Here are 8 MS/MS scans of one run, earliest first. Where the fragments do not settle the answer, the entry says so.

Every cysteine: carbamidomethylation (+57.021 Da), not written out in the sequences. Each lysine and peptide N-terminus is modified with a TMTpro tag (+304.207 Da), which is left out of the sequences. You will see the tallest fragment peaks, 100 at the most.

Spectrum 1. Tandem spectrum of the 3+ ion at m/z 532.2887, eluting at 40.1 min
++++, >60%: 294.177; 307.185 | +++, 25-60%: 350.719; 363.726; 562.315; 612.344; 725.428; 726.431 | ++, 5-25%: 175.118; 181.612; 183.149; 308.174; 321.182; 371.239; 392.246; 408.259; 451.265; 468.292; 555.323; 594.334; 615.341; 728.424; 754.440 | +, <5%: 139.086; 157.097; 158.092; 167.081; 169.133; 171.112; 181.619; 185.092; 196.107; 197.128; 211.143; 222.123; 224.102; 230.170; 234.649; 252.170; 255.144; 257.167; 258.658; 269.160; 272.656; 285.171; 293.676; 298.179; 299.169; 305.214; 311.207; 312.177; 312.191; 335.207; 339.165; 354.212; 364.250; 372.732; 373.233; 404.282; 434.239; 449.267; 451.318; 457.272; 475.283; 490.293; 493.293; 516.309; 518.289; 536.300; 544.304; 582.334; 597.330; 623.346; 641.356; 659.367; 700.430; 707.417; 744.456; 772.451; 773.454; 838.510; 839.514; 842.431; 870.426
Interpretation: STS[Phospho]PIIGSPPVR, 98%
Taxon: Homo sapiens
Assignments:
- y1-NH3, 158.09
- y1, 175.12
- y4++, 234.65
- y5-H2O++, 269.16
- cleaved tag, 305.21
- GSPP internal, 339.17
- y3-NH3, 354.21
- a1, 364.25
- y3, 371.24
- b1, 392.25
- y4-NH3, 451.27
- y4, 468.29
- b2-H2O, 475.28
- b2, 493.29
- y5, 555.32
- b3-H3PO4, 562.32
- y6-H2O, 594.33
- y6, 612.34
- b4-H3PO4, 659.37
- y7-H2O, 707.42
- y7, 725.43
- b5-H3PO4, 772.45
- y8, 838.51
- a5, 842.43
- b5, 870.43

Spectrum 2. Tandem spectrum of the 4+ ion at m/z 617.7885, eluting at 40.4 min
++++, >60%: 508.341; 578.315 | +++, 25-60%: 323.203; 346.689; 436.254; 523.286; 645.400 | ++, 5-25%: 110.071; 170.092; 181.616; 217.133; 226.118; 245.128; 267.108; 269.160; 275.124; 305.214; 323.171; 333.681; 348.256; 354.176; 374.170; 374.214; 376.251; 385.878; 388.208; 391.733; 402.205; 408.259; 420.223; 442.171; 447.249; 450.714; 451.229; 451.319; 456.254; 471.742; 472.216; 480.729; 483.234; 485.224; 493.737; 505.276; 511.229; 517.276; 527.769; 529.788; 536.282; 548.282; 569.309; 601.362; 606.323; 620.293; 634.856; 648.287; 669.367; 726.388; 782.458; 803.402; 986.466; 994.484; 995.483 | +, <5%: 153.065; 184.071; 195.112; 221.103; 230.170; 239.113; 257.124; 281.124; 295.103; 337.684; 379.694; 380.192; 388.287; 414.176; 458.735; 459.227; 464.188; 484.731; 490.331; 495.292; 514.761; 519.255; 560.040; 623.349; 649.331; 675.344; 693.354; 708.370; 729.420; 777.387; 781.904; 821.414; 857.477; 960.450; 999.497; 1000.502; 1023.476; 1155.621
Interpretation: MSTS[Phospho]QNS[Phospho]IPFEHHGK, 60%; else MST[Phospho]SQNS[Phospho]IPFEHHGK, 35%; else MS[Phospho]TSQNS[Phospho]IPFEHHGK, 5%
Taxon: Homo sapiens
Assignments for the first candidate:
- imm(H), 110.07
- PF-CO internal, 217.13
- EH-CO internal, 239.11
- PF internal, 245.13
- EH internal, 267.11
- HH internal, 275.12
- cleaved tag, 305.21
- y3++, 323.20
- PFE internal, 374.17
- y7+++, 385.88
- y4++, 391.73
- a1, 408.26
- FEH internal, 414.18
- b1, 436.25
- y5-H2O++, 447.25
- y1, 451.32
- y5++, 456.25
- y2-H2O, 490.33
- a2, 495.29
- b2-H2O, 505.28
- y2, 508.34
- PFEH internal, 511.23
- b2, 523.29
- y6++, 529.79
- y7-H2O++, 569.31
- y7++, 578.32
- b3-H2O, 606.32
- y8++, 634.86
- y3, 645.40
- PFEHH internal, 648.29
- y9-H3PO4++, 669.37
- b4-H3PO4, 693.35
- y10-H3PO4++, 726.39
- y4, 782.46
- b5-H3PO4, 821.41
- y7, 1155.62

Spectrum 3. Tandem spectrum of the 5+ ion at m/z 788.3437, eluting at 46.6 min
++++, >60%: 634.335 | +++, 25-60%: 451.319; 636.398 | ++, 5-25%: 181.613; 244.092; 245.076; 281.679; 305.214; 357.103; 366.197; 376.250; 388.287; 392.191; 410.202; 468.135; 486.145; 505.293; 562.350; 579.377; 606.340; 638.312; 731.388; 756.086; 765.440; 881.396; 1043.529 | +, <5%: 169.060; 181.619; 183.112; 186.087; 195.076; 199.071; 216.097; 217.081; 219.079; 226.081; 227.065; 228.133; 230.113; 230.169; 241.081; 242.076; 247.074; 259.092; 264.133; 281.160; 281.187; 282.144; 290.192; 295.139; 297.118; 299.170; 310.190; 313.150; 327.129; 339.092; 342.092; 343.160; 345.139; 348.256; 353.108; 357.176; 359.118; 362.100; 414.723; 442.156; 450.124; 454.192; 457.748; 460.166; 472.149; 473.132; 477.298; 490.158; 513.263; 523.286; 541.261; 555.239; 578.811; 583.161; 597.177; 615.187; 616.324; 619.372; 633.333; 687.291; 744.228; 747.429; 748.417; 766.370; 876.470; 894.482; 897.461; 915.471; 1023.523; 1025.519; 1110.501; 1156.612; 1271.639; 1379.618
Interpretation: AEEPPSQLDQDTQVQDMDEGS[Phospho]DDEEEGQK, 80%; else AEEPPSQLDQDT[Phospho]QVQDMDEGSDDEEEGQK, 15%
Taxon: Homo sapiens
Assignments for the first candidate:
- GQ internal, 186.09
- DT-H2O internal, 199.07
- SQ internal, 216.10
- DT internal, 217.08
- DM-CO internal, 219.08
- DE-H2O internal, 227.07
- QV internal, 228.13
- TQ internal, 230.11
- EE-H2O internal, 241.08
- DQ internal, 244.09
- DE internal, 245.08
- DM internal, 247.07
- EE internal, 259.09
- PPS-H2O internal, 264.13
- y2-NH3++, 281.68
- PPS internal, 282.14
- y2++, 290.19
- PSQ-H2O internal, 295.14
- cleaved tag, 305.21
- y3-NH3++, 310.19
- PSQ internal, 313.15
- QDT-H2O internal, 327.13
- VQD internal, 343.16
- QDT internal, 345.14
- a1, 348.26
- QLD internal, 357.18
- DQD internal, 359.12
- DMD internal, 362.10
- b1, 376.25
- PPSQ internal, 410.20
- y1, 451.32
- DQDT internal, 460.17
- a2, 477.30
- QDMD internal, 490.16
- b2, 505.29
- PPSQL internal, 523.29
- PSQLD internal, 541.26
- y2-NH3, 562.35
- y2, 579.38
- a3, 606.34
- b3-H2O, 616.32
- y3-NH3, 619.37
- b3, 634.34
- y3, 636.40
- PPSQLD internal, 638.31
- b4, 731.39
- y4-H2O, 747.43
- y4-NH3, 748.42
- y4, 765.44
- y5-H2O, 876.47
- y5, 894.48
- b6-H2O, 897.46
- b6, 915.47
- y6, 1023.52
- b7-H2O, 1025.52
- b7, 1043.53
- b8, 1156.61
- b9, 1271.64
- y10-H3PO4, 1379.62

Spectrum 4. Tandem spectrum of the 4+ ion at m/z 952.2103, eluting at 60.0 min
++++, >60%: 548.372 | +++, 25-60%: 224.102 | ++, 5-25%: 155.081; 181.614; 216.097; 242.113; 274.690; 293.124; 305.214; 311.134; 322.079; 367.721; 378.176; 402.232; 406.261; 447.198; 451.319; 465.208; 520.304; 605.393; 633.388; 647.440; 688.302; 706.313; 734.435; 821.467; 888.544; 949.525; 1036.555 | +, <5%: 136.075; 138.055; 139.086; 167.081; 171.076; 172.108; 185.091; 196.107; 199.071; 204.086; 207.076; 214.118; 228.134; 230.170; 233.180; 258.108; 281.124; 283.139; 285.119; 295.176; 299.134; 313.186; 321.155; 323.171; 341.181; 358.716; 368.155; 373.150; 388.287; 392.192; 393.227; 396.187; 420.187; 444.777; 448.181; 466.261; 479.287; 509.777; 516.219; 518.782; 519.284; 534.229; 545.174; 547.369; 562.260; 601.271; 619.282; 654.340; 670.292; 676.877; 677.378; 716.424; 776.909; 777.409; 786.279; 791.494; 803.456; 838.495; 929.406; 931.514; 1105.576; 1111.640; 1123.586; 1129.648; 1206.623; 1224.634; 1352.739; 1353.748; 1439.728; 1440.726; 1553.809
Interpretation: TNLTSQSSTTNLPGS[Phospho]PGSPGSPGS[Phospho]PGSPGSVPK, 20%; else TNLTSQSSTTNLPGSPGS[Phospho]PGSPGS[Phospho]PGSPGSVPK, 15%; else TNLTSQSSTTNLPGSPGSPGS[Phospho]PGS[Phospho]PGSPGSVPK, 15%; else TNLTSQSSTTNLPGS[Phospho]PGSPGSPGSPGS[Phospho]PGSVPK, 15%
Assignments for the first candidate:
- PG internal, 155.08
- SP-H2O internal, 167.08
- SP internal, 185.09
- SQ internal, 216.10
- PGS-H2O internal, 224.10
- NL internal, 228.13
- PGS internal, 242.11
- y2++, 274.69
- GSPG internal, 299.13
- cleaved tag, 305.21
- PGS[Phospho] internal, 322.08
- PGSV internal, 341.18
- PGSPG internal, 396.19
- b1, 406.26
- y6++, 444.78
- y1, 451.32
- y7-H2O++, 479.29
- b2, 520.30
- y2, 548.37
- a3, 605.39
- b3, 633.39
- y3, 647.44
- y12-H3PO4++, 676.88
- y12-H3PO4++ iso1, 677.38
- b4-H2O, 716.42
- b4, 734.44
- y5, 791.49
- b5-H2O, 803.46
- b5, 821.47
- y6, 888.54
- b6-H2O, 931.51
- b6, 949.53
- b7, 1036.56
- b8-H2O, 1105.58
- y9-H2O, 1111.64
- b8, 1123.59
- y9, 1129.65
- b9-H2O, 1206.62
- b9, 1224.63
- y12-H3PO4, 1352.74
- y12-H3PO4 iso1, 1353.75
- b11, 1439.73
- b11 iso1, 1440.73

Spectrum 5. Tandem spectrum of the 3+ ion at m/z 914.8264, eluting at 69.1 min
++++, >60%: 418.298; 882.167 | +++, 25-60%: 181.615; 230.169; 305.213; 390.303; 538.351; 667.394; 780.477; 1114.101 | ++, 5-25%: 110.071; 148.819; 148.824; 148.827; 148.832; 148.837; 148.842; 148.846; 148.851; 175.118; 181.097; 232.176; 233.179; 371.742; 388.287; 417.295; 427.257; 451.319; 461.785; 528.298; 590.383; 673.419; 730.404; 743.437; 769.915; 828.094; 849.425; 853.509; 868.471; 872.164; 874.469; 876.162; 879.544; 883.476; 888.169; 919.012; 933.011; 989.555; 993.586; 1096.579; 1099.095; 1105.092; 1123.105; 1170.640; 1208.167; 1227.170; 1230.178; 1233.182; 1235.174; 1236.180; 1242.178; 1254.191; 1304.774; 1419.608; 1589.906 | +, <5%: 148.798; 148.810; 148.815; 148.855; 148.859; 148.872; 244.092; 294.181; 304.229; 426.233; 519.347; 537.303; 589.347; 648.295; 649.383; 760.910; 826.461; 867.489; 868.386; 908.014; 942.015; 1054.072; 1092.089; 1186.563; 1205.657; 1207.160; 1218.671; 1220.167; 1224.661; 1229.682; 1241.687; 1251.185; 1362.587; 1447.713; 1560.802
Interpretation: LPNNSS[Phospho]RPSTPTINVLESK, 50%; else LPNNS[Phospho]SRPSTPTINVLESK, 40%; else LPNNSSRPST[Phospho]PTINVLESK, 5%
Taxon: Homo sapiens
Assignments for the first candidate:
- cleaved tag, 305.21
- a1, 390.30
- b1, 418.30
- PTIN internal, 426.23
- y1, 451.32
- b7-H3PO4++, 528.30
- y2, 538.35
- y3-H2O, 649.38
- y3, 667.39
- b4, 743.44
- b12-H3PO4++, 769.92
- y4, 780.48
- b13-H3PO4++, 826.46
- y5, 879.54
- p-H3PO4+++, 882.17
- b14-H3PO4++, 883.48
- y14-H3PO4++, 908.01
- b15-H3PO4++, 933.01
- b16-H3PO4++, 989.56
- y6, 993.59
- b17-H3PO4++, 1054.07
- y18-H3PO4++, 1114.10
- y9, 1304.77
- y12, 1589.91

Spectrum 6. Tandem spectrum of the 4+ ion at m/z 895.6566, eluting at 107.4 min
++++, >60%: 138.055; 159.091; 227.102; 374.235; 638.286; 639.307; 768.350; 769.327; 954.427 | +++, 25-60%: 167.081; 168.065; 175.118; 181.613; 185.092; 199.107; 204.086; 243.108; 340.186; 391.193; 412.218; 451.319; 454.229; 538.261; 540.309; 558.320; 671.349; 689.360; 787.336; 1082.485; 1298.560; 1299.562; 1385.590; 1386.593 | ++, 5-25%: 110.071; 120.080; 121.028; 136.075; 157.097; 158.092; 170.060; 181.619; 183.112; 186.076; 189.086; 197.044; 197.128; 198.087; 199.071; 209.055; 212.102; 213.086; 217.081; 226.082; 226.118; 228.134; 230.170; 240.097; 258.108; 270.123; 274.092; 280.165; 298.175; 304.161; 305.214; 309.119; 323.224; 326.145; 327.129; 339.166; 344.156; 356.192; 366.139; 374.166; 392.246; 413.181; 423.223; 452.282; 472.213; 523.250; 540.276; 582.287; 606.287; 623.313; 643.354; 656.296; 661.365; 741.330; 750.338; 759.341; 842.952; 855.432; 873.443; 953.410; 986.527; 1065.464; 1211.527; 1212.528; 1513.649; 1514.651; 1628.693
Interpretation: S[Phospho]PSMPSLNQTWPELNQSSEQWETFSER, 99%
Taxon: Homo sapiens
Assignments:
- imm(F), 120.08
- y1-NH3, 158.09
- imm(W), 159.09
- y1, 175.12
- PSL-H2O internal, 280.17
- PSL internal, 298.18
- y2, 304.16
- cleaved tag, 305.21
- NQT-H2O internal, 326.15
- PEL internal, 340.19
- NQT internal, 344.16
- LNQ internal, 356.19
- y3-NH3, 374.17
- y3, 391.19
- PSLN internal, 412.22
- WPE internal, 413.18
- PELN internal, 454.23
- b1, 472.21
- y4, 538.26
- PSLNQ internal, 540.28
- b3-H3PO4, 558.32
- PELNQ internal, 582.29
- b3-H2O, 638.29
- y5, 639.31
- b3, 656.30
- b4-H3PO4, 689.36
- y6-H2O, 750.34
- a4, 759.34
- y6, 768.35
- b4-H2O, 769.33
- b4, 787.34
- b6-H3PO4, 873.44
- b6-H2O, 953.41
- y7, 954.43
- b7-H3PO4, 986.53
- y8-NH3, 1065.46
- y8, 1082.49
- y9, 1211.53
- y9 iso1, 1212.53
- y10, 1298.56
- y10 iso1, 1299.56
- y11, 1385.59
- y11 iso1, 1386.59
- y12, 1513.65
- y12 iso1, 1514.65

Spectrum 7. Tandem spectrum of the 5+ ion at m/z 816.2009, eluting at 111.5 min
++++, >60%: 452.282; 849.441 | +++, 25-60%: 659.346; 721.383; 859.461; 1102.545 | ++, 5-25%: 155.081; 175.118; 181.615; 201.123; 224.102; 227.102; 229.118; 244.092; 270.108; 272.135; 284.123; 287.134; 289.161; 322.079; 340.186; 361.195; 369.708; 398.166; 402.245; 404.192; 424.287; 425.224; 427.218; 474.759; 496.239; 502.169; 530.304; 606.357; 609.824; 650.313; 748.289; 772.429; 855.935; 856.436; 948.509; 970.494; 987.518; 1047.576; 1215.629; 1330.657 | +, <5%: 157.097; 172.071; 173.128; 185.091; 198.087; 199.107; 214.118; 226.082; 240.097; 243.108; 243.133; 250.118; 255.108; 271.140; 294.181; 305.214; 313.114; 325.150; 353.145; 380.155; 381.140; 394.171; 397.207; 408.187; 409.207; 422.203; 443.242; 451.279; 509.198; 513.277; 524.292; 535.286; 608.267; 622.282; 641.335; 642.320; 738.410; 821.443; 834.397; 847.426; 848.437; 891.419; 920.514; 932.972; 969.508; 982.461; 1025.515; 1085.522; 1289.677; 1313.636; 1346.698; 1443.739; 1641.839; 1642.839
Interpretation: FPGDQVVNGAGPELSTGPSPGS[Phospho]PTLDIDQSIEQLNR, 90%
Taxon: Homo sapiens
Assignments:
- PG internal, 155.08
- PS-CO internal, 157.10
- NG internal, 172.07
- LS-CO internal, 173.13
- y1, 175.12
- PS internal, 185.09
- PT internal, 199.11
- LS internal, 201.12
- VN internal, 214.12
- PE internal, 227.10
- LD internal, 229.12
- NGA internal, 243.11
- EL internal, 243.13
- DQ internal, 244.09
- PGD internal, 270.11
- VNG internal, 271.14
- y2-NH3, 272.14
- GPE internal, 284.12
- y2, 289.16
- cleaved tag, 305.21
- PGS[Phospho] internal, 322.08
- PEL internal, 340.19
- GPEL internal, 397.21
- PGDQ internal, 398.17
- y3, 402.25
- a1, 424.29
- PELS internal, 427.22
- b1, 452.28
- y4-NH3, 513.28
- y4, 530.30
- b3, 606.36
- y5-H2O, 641.34
- y5-NH3, 642.32
- y5, 659.35
- b4, 721.38
- y6, 772.43
- a5, 821.44
- b5, 849.44
- y15-H3PO4++, 855.94
- y15-H3PO4++ iso1, 856.44
- y7, 859.46
- a6, 920.51
- y17-H3PO4++, 932.97
- b6, 948.51
- y8-H2O, 969.51
- y8-NH3, 970.49
- y8, 987.52
- b7, 1047.58
- y9-NH3, 1085.52
- y9, 1102.55
- y10, 1215.63
- b10, 1289.68
- y11-NH3, 1313.64
- y11, 1330.66
- b11, 1346.70
- b12, 1443.74
- y14, 1641.84
- y14 iso1, 1642.84

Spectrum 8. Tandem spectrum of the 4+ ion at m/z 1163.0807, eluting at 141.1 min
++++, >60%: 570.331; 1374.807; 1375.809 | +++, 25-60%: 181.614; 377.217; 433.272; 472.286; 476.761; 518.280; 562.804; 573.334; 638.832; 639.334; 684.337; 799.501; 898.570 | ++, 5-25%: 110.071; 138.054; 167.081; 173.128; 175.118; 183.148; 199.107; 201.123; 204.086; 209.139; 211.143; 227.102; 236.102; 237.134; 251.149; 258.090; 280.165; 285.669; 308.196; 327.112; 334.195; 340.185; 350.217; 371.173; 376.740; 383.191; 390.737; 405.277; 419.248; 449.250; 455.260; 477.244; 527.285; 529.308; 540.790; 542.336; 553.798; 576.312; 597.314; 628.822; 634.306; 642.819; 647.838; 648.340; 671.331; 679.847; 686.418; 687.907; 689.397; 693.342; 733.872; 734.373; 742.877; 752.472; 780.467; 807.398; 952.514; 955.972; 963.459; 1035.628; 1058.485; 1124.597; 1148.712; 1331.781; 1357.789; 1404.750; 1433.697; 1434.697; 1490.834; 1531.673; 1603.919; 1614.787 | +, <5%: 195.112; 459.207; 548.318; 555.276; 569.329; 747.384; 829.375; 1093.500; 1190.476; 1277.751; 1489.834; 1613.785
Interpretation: QHPLGDTACTVEMPPLS[Phospho]PCLSEELLDPELHVLITPSLR, 80%; else QHPLGDTACTVEMPPLSPCLS[Phospho]EELLDPELHVLITPSLR, 20%
Taxon: Homo sapiens
Assignments for the first candidate:
- imm(H), 110.07
- TV-CO internal, 173.13
- y1, 175.12
- PL-CO internal, 183.15
- PP internal, 195.11
- TP internal, 199.11
- TV internal, 201.12
- HV-CO internal, 209.14
- PL internal, 211.14
- PE internal, 227.10
- HV internal, 237.13
- LH internal, 251.15
- PC internal, 258.09
- b2++, 285.67
- PPL internal, 308.20
- b3++, 334.20
- PEL internal, 340.19
- LHV internal, 350.22
- PCL internal, 371.17
- PLGD internal, 383.19
- b4++, 390.74
- a1, 405.28
- b5++, 419.25
- b1, 433.27
- y4-NH3, 455.26
- LSEE internal, 459.21
- y4, 472.29
- b6++, 476.76
- PELH internal, 477.24
- b7-H2O++, 518.28
- b7++, 527.29
- a2, 542.34
- b8-H2O++, 553.80
- PLGDTA internal, 555.28
- b8++, 562.80
- b2, 570.33
- y5, 573.33
- PELHV internal, 576.31
- b9-NH3++, 634.31
- b9++, 642.82
- b10-H2O++, 684.34
- y6, 686.42
- y12++, 687.91
- PELHVL internal, 689.40
- b10++, 693.34
- b11-H2O++, 733.87
- b11-H2O++ iso1, 734.37
- b11++, 742.88
- a4, 752.47
- b4, 780.47
- y7, 799.50
- b12++, 807.40
- y8, 898.57
- b6, 952.51
- y9, 1035.63
- b8, 1124.60
- y10, 1148.71
- y11, 1277.75
- y12-NH3, 1357.79
- y12, 1374.81
- y12 iso1, 1375.81
- y13, 1489.83
- b12, 1613.79
- b12 iso1, 1614.79

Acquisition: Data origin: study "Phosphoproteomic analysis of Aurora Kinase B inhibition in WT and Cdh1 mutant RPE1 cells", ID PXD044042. The sample was sourced from Homo sapiens. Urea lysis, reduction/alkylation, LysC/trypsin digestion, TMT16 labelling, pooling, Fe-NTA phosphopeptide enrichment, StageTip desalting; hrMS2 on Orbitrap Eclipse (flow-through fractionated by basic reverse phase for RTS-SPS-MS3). Sample conditions: strain: RPE1; material: cells; tmt mix: wild type and Cdh1 mutant, barasertib and untreated. Digested with trypsin. The instrument was Orbitrap Eclipse, and the fragmentation method was HCD.